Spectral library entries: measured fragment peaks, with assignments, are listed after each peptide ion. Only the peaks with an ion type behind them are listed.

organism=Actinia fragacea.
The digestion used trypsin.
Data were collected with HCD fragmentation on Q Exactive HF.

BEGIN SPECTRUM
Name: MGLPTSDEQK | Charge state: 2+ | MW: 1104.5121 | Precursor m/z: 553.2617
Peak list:
  101.071(4) (immonium Q)
  102.055(12) (immonium E)
  104.053(21) (immonium M)
  129.102(22) (y1-18)
  130.086(9) (y1-17)
  143.117(5) (internal-GL-28)
  147.112(15) (y1)
  161.074(4) (a2)
  171.112(10) (internal-GL)
  189.068(52) (b2)
  199.107(8) (internal-PT)
  258.143(9) (y2-17)
  275.169(8) (y2)
  302.151(15) (b3)
  386.202(5) (y3-18)
  401.164(8) (internal-PTSD)
  402.688(48) (y7^2)
  404.215(4) (y3)
  519.240(5) (y4)
  530.206(10) (internal-PTSDE)
  606.269(18) (y5)
  658.264(6) (internal-PTSDEQ)
  707.315(21) (y6)
  786.361(7) (y7-18)
  804.368(100) (y7)
  974.473(12) (y9)
END SPECTRUM
Assignment confidence: near certain, 99%

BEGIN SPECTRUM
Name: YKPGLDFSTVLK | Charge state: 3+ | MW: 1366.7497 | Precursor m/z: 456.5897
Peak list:
  120.081(87) (immonium F)
  129.102(100) (y1-18)
  130.086(18) (y1-17)
  136.075(59) (immonium Y)
  147.112(32) (y1)
  242.185(6) (y2-18)
  260.196(33) (y2)
  268.165(10) (internal-PGL)
  270.144(14) (internal-STV-18)
  288.155(9) (internal-STV)
  292.164(8) (b2)
  359.264(8) (y3)
  383.190(51) (internal-PGLD)
  460.310(16) (y4)
  538.801(7) (y10^2)
  547.342(38) (y5)
  674.346(9) (b6)
  694.410(14) (y6)
  809.436(11) (y7)
  979.543(6) (y9)
END SPECTRUM
Assignment confidence: near certain, 99%

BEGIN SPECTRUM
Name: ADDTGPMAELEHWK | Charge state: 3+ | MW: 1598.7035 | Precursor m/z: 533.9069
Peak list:
  102.055(48) (immonium E)
  104.053(36) (immonium M)
  110.071(99) (immonium H)
  129.102(86) (y1-18)
  130.086(67) (y1-17)
  147.112(100) (y1)
  159.076(69) (a2)
  159.091(41) (immonium W)
  187.071(54) (b2)
  333.191(48) (y2)
  470.249(25) (y3)
  570.773(22) (y9^2)
  571.275(30) (y9^2 iso1)
  599.288(59) (y4)
  712.370(31) (y5)
  841.414(48) (y6)
  912.453(80) (y7)
  1043.488(28) (y8)
END SPECTRUM
Assignment confidence: near certain, 99%

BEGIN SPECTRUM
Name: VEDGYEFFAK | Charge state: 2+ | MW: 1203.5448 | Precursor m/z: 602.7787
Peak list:
  102.055(28) (immonium E)
  120.080(33) (immonium F)
  129.102(24) (y1-18)
  130.086(9) (y1-17)
  136.075(26) (immonium Y)
  147.112(18) (y1)
  201.122(100) (a2)
  218.149(17) (y2)
  229.117(46) (b2)
  336.117(8) (internal-DGY)
  344.144(6) (b3)
  350.133(6) (internal-GYE)
  365.216(24) (y3)
  465.159(12) (internal-EDGY)
  512.283(24) (y4)
  641.325(15) (y5)
  861.410(20) (y7)
  976.435(48) (y8)
  1087.468(8) (y9-18)
  1105.477(19) (y9)
END SPECTRUM
Assignment confidence: near certain, 99%